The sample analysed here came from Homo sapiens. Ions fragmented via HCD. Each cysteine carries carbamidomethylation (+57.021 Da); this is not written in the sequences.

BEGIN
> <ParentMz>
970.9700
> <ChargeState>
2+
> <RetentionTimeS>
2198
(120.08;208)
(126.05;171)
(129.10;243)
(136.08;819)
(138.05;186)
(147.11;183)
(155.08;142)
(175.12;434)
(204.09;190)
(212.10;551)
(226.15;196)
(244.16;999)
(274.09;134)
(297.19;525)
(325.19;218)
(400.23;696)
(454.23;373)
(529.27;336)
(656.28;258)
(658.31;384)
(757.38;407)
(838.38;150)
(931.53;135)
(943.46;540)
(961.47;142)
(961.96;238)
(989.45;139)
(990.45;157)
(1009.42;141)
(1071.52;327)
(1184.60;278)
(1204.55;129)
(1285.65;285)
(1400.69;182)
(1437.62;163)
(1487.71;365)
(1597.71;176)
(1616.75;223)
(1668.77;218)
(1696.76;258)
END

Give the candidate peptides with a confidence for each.
PGGLESDTLQWVEEPQR (confident)

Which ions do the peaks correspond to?
b(2): 155.08
y(1): 175.12
b(3): 212.10
a(4): 297.19
b(4): 325.19
y(3): 400.23
b(5): 454.23
y(4): 529.27
b(7): 656.28
y(5): 658.31
y(6): 757.38
y(7): 943.46
precursor-H2O++: 961.96
y(8): 1071.52
y(9): 1184.60
y(10): 1285.65
y(11): 1400.69
y(12): 1487.71
y(13): 1616.75